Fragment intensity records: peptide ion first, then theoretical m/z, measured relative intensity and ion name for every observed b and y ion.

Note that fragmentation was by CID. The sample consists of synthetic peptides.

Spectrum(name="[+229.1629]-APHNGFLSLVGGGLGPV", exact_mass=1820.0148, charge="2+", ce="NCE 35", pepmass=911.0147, ms2=[(272.16,0.02,"y3"),(301.21,0.09,"b1"),(385.24,0.01,"y4"),(442.27,0.03,"y5"),(499.29,0.02,"y6"),(527.29,0.07,"b8++"),(535.32,0.05,"b3"),(556.31,0.11,"y7"),(583.83,0.11,"b9++"),(633.36,0.36,"b10++"),(649.36,0.05,"b4"),(655.38,0.06,"y8"),(661.87,0.14,"b11++"),(690.39,0.15,"b12++"),(706.38,0.02,"b5"),(712.39,0.02,"y15++"),(718.90,1.00,"b13++"),(760.91,0.09,"y16++"),(768.46,0.04,"y9"),(775.44,0.50,"b14++"),(803.95,0.88,"b15++"),(852.48,0.38,"b16++"),(853.45,0.26,"b6"),(855.49,0.06,"y10"),(966.54,0.14,"b7"),(968.58,0.02,"y11"),(1053.57,0.05,"b8"),(1115.65,0.01,"y12"),(1166.65,0.13,"b9"),(1172.67,0.02,"y13"),(1265.72,0.38,"b10"),(1286.71,0.02,"y14"),(1322.74,0.08,"b11"),(1379.76,0.05,"b12"),(1436.78,0.04,"b13"),(1520.82,0.05,"y16"),(1549.87,0.04,"b14"),(1606.89,0.07,"b15")])

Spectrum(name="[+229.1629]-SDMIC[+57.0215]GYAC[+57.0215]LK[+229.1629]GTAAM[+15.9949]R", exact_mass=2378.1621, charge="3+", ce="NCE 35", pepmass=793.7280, ms2=[(432.23,0.02,"b2"),(772.40,1.00,"y12++"),(879.44,0.01,"b11++"),(974.48,0.02,"y15++"),(1029.51,0.01,"b15++"),(1103.03,0.01,"b16++")])

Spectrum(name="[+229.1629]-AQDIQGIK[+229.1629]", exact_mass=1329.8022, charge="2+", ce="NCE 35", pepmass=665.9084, ms2=[(301.21,0.10,"b1"),(376.28,0.30,"y1"),(429.27,0.09,"b2"),(489.36,0.06,"y2"),(544.29,1.00,"b3"),(546.38,0.31,"y3"),(657.38,0.37,"b4"),(674.44,0.12,"y4"),(785.44,0.22,"b5"),(787.52,0.73,"y5"),(842.46,0.15,"b6"),(902.55,0.12,"y6"),(955.54,0.22,"b7"),(1030.61,0.12,"y7")])

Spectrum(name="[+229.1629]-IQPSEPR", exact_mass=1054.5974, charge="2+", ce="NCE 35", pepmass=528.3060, ms2=[(175.12,0.07,"y1"),(272.17,0.72,"y2"),(343.25,0.07,"b1"),(471.31,0.13,"b2"),(585.30,0.08,"y5"),(655.40,0.04,"b4"),(713.36,0.06,"y6"),(784.44,1.00,"b5"),(881.49,0.02,"b6")])

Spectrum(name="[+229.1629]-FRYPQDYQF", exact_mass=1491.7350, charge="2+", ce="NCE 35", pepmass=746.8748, ms2=[(461.26,0.03,"b5++"),(518.77,1.00,"b6++"),(533.34,0.03,"b2"),(600.31,0.09,"b7++"),(664.34,0.35,"b8++"),(696.40,0.04,"b3"),(797.35,0.04,"y6"),(921.51,0.02,"b5"),(960.41,0.02,"y7"),(1036.54,0.07,"b6"),(1116.51,0.01,"y8"),(1199.60,0.04,"b7")])

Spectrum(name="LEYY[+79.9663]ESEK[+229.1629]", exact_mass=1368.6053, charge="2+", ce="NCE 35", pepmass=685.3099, ms2=[(243.13,0.05,"b2"),(376.28,0.23,"y1"),(406.20,0.04,"b3"),(505.32,0.14,"y2"),(564.25,1.00,"y6++"),(592.35,0.33,"y3"),(628.77,0.02,"y7++"),(649.23,0.14,"b4"),(721.39,0.25,"y4"),(778.27,0.11,"b5"),(865.30,0.04,"b6"),(964.42,0.19,"y5"),(994.34,0.07,"b7"),(1127.49,0.12,"y6")])

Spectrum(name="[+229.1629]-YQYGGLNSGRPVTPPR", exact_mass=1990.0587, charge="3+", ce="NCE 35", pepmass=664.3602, ms2=[(369.22,0.43,"y3"),(393.23,0.29,"b1"),(411.75,0.14,"y7++"),(470.27,0.29,"y4"),(521.29,0.43,"b2"),(540.80,0.14,"y10++"),(625.85,0.29,"y12++"),(654.36,0.86,"y13++"),(684.36,0.29,"b3"),(735.89,0.57,"y14++"),(741.38,0.57,"b4"),(761.40,0.29,"b12++"),(798.40,0.57,"b5"),(799.92,1.00,"y15++"),(811.93,1.00,"b13++"),(908.98,1.00,"b15++"),(911.48,0.57,"b6"),(1025.53,0.29,"b7"),(1169.58,0.14,"b9")])

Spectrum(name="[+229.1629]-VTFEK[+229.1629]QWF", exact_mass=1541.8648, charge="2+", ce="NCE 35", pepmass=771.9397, ms2=[(329.24,0.21,"b1"),(430.29,0.10,"b2"),(532.33,0.28,"b5++"),(577.35,0.07,"b3"),(596.36,1.00,"b6++"),(607.82,0.05,"y7++"),(689.40,0.60,"b7++"),(706.40,0.30,"b4"),(837.48,0.29,"y4"),(966.52,0.15,"y5"),(1063.66,0.06,"b5"),(1113.59,0.20,"y6"),(1191.71,0.04,"b6"),(1214.64,0.56,"y7")])

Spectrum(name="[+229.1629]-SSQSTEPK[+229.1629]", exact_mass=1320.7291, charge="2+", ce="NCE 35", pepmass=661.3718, ms2=[(317.20,0.04,"b1"),(376.28,0.20,"y1"),(404.23,0.07,"b2"),(473.33,1.00,"y2"),(503.27,0.04,"y7++"),(532.29,0.18,"b3"),(602.37,0.13,"y3"),(619.32,0.07,"b4"),(703.42,0.09,"y4"),(720.37,0.13,"b5"),(790.45,0.11,"y5"),(849.42,0.62,"b6"),(918.51,0.09,"y6"),(1005.54,0.09,"y7")])

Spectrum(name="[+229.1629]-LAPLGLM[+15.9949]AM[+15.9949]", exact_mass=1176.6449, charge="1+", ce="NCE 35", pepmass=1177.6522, ms2=[(343.25,0.06,"b1"),(384.13,0.03,"y3"),(414.29,0.26,"b2"),(497.21,0.02,"y4"),(511.34,0.04,"b3"),(554.23,0.03,"y5"),(624.43,0.34,"b4"),(667.32,0.02,"y6"),(681.45,0.28,"b5"),(764.37,1.00,"y7"),(794.53,0.68,"b6"),(835.41,0.55,"y8"),(941.57,0.52,"b7"),(1012.61,1.00,"b8")])

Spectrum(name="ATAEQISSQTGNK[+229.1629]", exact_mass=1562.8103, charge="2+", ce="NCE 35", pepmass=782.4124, ms2=[(244.13,0.02,"b3"),(373.17,0.07,"b4"),(376.28,0.39,"y1"),(432.24,0.04,"y6++"),(475.76,0.04,"y7++"),(490.32,0.14,"y2"),(501.23,0.10,"b5"),(532.30,0.07,"y8++"),(547.34,0.43,"y3"),(596.33,0.31,"y9++"),(614.31,0.42,"b6"),(648.39,0.62,"y4"),(660.85,0.14,"y10++"),(696.37,0.17,"y11++"),(701.35,0.19,"b7"),(746.89,0.49,"y12++"),(776.45,0.10,"y5"),(788.38,0.04,"b8"),(863.48,0.43,"y6"),(916.44,0.23,"b9"),(950.51,1.00,"y7"),(1017.48,0.18,"b10"),(1063.59,0.31,"y8"),(1074.51,0.06,"b11"),(1188.55,0.17,"b12"),(1191.65,0.09,"y9"),(1391.73,0.03,"y11")])

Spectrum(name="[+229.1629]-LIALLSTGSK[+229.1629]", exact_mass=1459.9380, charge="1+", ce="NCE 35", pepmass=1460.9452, ms2=[(456.34,0.35,"b2"),(463.31,0.10,"y2"),(520.33,0.36,"y3"),(527.38,0.80,"b3"),(621.38,0.40,"y4"),(640.46,1.00,"b4"),(708.41,0.69,"y5"),(753.54,0.86,"b5"),(821.49,0.41,"y6"),(840.58,0.29,"b6"),(934.58,0.28,"y7"),(941.62,0.09,"b7"),(998.64,0.08,"b8"),(1005.61,0.38,"y8"),(1085.68,0.17,"b9"),(1118.70,0.22,"y9")])

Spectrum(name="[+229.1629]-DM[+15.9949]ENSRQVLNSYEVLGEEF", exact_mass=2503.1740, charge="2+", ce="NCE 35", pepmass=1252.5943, ms2=[(594.28,0.12,"y5"),(693.35,0.06,"y6"),(716.86,0.06,"b10++"),(760.37,0.06,"b11++"),(841.90,0.12,"b12++"),(906.43,0.69,"b13++"),(955.96,0.75,"b14++"),(978.45,0.06,"b6"),(1012.50,1.00,"b15++"),(1041.01,0.38,"b16++"),(1105.53,0.56,"b17++"),(1106.51,0.50,"b7"),(1170.05,0.56,"b18++"),(1205.58,0.19,"b8"),(1318.66,0.19,"b9"),(1432.71,0.12,"b10"),(1682.84,0.12,"y14"),(1769.87,0.06,"y15"),(1811.84,0.12,"b13"),(1883.91,0.12,"y16"),(1910.91,0.12,"b14")])

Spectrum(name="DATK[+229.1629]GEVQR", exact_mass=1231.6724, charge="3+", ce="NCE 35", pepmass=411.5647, ms2=[(175.12,0.19,"y1"),(187.07,0.24,"b2"),(201.63,0.08,"y3++"),(266.15,0.03,"y4++"),(288.12,0.17,"b3"),(294.66,0.06,"y5++"),(303.18,0.16,"y2"),(323.19,0.29,"b4++"),(351.70,0.16,"b5++"),(416.22,0.02,"b6++"),(465.76,0.14,"b7++"),(473.29,0.57,"y6++"),(523.81,0.62,"y7++"),(529.79,0.19,"b8++"),(531.29,0.19,"y4"),(559.33,0.02,"y8++"),(588.31,1.00,"y5"),(645.38,0.03,"b4")])